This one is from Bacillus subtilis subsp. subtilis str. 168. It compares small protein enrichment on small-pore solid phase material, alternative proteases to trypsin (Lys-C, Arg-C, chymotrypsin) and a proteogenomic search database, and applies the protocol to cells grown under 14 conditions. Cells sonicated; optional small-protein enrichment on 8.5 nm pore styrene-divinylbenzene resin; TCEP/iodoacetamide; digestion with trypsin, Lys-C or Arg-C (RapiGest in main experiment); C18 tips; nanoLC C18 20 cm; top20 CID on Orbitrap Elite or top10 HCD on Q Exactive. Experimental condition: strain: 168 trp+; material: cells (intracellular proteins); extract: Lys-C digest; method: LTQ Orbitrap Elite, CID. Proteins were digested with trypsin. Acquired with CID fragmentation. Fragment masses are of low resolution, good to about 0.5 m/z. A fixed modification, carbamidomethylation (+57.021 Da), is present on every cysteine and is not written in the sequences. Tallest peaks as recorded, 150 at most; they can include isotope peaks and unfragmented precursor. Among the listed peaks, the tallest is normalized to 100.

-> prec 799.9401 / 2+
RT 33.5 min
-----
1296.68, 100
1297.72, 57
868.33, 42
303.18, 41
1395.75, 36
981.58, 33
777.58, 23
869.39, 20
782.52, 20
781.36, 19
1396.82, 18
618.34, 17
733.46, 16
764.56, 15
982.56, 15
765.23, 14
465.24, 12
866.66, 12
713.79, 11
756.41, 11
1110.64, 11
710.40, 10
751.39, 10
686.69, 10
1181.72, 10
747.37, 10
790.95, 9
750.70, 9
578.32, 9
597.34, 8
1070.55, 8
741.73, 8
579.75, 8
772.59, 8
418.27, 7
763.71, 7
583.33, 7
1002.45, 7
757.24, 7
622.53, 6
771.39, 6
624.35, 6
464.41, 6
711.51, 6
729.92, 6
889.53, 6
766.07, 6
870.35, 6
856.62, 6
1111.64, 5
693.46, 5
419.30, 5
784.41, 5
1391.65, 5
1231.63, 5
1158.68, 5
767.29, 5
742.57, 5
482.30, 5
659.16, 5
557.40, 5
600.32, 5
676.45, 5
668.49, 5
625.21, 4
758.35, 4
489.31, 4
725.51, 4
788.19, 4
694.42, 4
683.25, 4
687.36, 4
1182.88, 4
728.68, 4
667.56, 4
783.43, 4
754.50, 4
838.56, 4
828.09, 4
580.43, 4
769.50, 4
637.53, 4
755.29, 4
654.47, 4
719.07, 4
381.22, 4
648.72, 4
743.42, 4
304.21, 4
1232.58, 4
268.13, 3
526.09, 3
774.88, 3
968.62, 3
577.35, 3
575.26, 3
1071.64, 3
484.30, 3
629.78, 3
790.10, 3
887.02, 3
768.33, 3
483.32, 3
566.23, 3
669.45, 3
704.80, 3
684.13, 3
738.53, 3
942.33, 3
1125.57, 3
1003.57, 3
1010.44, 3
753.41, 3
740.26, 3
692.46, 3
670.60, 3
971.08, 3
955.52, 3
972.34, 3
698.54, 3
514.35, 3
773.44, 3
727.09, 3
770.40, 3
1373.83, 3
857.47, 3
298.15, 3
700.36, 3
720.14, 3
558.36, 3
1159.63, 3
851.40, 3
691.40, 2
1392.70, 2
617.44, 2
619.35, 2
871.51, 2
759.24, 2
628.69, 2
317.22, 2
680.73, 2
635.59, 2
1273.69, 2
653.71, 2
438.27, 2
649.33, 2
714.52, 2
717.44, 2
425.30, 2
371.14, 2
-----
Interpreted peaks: none
Match: unknown
Neutral mass: 1597.866 Da